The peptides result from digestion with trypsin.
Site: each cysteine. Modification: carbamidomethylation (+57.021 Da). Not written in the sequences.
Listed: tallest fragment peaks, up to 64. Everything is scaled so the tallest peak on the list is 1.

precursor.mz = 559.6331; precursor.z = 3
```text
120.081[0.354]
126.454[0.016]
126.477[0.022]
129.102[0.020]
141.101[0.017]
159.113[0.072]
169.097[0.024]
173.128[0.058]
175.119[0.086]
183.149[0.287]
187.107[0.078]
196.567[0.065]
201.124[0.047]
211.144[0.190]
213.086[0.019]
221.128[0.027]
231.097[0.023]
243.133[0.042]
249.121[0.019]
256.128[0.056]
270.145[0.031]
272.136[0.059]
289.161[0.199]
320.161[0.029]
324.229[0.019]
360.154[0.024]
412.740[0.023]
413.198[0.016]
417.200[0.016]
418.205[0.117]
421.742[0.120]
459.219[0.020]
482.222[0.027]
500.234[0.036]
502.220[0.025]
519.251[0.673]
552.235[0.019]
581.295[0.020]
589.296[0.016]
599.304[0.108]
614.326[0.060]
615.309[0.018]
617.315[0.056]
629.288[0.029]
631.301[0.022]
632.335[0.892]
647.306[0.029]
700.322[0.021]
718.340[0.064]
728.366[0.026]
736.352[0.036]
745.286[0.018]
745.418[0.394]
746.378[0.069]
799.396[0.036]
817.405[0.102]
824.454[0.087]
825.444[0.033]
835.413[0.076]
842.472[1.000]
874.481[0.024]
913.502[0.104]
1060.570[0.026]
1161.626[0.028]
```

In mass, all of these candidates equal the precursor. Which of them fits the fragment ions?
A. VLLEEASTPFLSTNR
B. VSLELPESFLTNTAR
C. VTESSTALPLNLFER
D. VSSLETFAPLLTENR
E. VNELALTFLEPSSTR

D. Compare the matched b and y ions: 2 for A, 2 for B, 3 for C, 14 for D and 1 for E.

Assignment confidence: very high
Marked peaks: y1 at 175.119, y2 at 289.161, y3 at 418.205, y4 at 519.251, y5 at 632.335, y6 at 745.418, y7 at 842.472, y7++ at 421.742, y8 at 913.502, y9 at 1060.570, y10 at 1161.626, b2 at 187.107, b6 at 617.315, b8 at 835.413, y2-NH3 at 272.136, y4-NH3 at 502.220, y5-H2O at 614.326, y5-NH3 at 615.309, y7-H2O at 824.454, y7-NH3 at 825.444, y7-H2O++ at 412.740, b2-H2O at 169.097, b3-H2O at 256.128, b6-H2O at 599.304, b7-H2O at 746.378, b8-H2O at 817.405, a2 at 159.113, int SL-CO at 173.128, int PL-CO at 183.149, int SL at 201.124, int PL at 211.144, int ET-H2O at 213.086, int TF-CO at 221.128, int ET at 231.097, int LE at 243.133, int TF at 249.121, int TFA at 320.161, int PLL at 324.229, int SSLE at 417.200, F immonium at 120.081